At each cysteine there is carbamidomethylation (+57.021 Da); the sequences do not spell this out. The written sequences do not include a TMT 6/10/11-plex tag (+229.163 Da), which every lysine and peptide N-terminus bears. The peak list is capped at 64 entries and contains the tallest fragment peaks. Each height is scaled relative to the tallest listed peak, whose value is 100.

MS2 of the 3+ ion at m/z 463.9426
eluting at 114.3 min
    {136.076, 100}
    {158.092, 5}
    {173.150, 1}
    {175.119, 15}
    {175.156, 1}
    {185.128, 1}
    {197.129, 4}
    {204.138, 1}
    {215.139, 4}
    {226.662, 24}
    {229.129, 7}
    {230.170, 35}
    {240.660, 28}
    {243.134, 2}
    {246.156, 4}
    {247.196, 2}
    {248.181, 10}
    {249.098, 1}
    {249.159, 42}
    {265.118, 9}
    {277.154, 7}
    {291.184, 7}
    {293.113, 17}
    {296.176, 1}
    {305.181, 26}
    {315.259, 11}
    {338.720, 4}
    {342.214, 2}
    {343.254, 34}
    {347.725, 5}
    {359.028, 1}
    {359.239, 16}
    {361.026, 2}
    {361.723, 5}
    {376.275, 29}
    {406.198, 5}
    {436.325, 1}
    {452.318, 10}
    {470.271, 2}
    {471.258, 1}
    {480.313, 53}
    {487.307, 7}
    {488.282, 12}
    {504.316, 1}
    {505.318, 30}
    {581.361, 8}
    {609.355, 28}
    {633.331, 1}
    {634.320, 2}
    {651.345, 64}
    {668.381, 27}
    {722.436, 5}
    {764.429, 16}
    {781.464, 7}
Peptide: LHELYEK
ID confidence: secure
Runners-up: nothing close
Calculated mass: 1388.8069 Da; Precursor error: -0.7 ppm; Intensity explained: 71%; Bonds covered: 6 of 6; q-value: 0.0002
Peak identities: {"y1+": 376.275, "y2+": 505.318, "y3+": 668.381, "y4+": 781.464, "b1+": 343.254, "b2+": 480.313, "b2++": 240.660, "b3+": 609.355, "b3++": 305.181, "b4+": 722.436, "b4++": 361.723, "y2-H2O+": 487.307, "b3-H2O++": 296.176, "a1+": 315.259, "a2+": 452.318, "a3+": 581.361, "internal EL-CO": 215.139, "internal EL": 243.134, "internal LY-CO": 249.159, "internal YE-CO": 265.118, "internal LY": 277.154, "internal YE": 293.113, "internal ELY": 406.198, "imm Y": 136.076, "cleaved tag": 230.170}

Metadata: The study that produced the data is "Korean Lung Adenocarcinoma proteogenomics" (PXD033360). Species sampled: Homo sapiens. The peptides result from digestion with trypsin. Measured on Q Exactive (HCD).